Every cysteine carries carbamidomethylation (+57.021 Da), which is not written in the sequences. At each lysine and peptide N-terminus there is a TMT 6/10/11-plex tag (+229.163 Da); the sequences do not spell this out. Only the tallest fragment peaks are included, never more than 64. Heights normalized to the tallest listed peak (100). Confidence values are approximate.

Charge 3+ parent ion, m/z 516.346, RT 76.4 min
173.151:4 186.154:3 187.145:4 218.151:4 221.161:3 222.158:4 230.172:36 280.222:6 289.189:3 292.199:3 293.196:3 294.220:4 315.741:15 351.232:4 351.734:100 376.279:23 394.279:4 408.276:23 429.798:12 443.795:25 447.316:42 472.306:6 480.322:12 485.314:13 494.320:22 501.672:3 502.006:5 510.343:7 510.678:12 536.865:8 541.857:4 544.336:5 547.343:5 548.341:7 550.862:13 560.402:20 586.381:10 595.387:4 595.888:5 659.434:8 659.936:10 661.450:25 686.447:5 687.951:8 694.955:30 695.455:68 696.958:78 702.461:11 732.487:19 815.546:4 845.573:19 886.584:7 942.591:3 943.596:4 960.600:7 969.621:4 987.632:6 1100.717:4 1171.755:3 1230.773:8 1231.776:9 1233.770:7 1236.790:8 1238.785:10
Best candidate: KDLATLAK
Match confidence: near certain
PTMs: only the fixed ones
Elemental formula: C62[13C]12H130N13[15N]3O18
Monoisotopic mass: 1546.0063 Da
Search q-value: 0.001
Species: Desulfitobacterium hafniense
Precursor neutral mass: 1546.016 Da
Stretches of unproven order: none
Fragment assignments:
  230.172 intact tag
  294.220 b1++
  351.734 b2++
  376.279 y1
  408.276 b3++
  443.795 b4++
  447.316 y2
  485.314 b5-H2O++
  494.320 b5++
  510.343 parent-H2O+++
  541.857 b6-H2O++
  550.862 b6++
  560.402 y3
  586.381 b7++
  661.450 y4
  702.461 b2
  732.487 y5
  815.546 b3
  845.573 y6
  886.584 b4
  942.591 y7-H2O
  960.600 y7
  969.621 b5-H2O
  987.632 b5
  1100.717 b6
  1171.755 b7

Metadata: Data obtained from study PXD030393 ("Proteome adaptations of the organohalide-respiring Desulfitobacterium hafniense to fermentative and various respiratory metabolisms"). Organism of origin: Desulfitobacterium hafniense DCB-2. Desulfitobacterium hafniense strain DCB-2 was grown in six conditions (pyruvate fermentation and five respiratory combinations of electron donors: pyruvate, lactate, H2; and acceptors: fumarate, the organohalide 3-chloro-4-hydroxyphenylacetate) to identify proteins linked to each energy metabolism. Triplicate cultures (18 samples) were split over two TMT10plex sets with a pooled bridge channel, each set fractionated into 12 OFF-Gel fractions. Digestion protease: trypsin. The measurements used Orbitrap Fusion Lumos as the mass spectrometer and HCD for fragmentation.